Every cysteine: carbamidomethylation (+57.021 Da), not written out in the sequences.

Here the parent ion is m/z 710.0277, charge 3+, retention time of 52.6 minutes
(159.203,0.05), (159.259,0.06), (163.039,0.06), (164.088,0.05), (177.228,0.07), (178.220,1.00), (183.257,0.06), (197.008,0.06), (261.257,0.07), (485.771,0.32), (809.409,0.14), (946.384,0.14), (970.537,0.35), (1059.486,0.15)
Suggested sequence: WKNSDEADLVPAK[+114.0429]EANVK
Chance of being right: 55%
Assignments: y8 at 970.537; y8^2 at 485.771; b8 at 946.384; b9 at 1059.486

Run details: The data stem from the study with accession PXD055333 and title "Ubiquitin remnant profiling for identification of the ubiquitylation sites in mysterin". Organism of origin: Homo sapiens. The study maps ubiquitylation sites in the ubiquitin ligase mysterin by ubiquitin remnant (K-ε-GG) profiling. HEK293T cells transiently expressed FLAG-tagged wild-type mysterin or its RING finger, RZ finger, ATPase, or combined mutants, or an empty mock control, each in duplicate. For digestion, trypsin was used. Fragmentation by HCD; spectra measured on Orbitrap Fusion Lumos.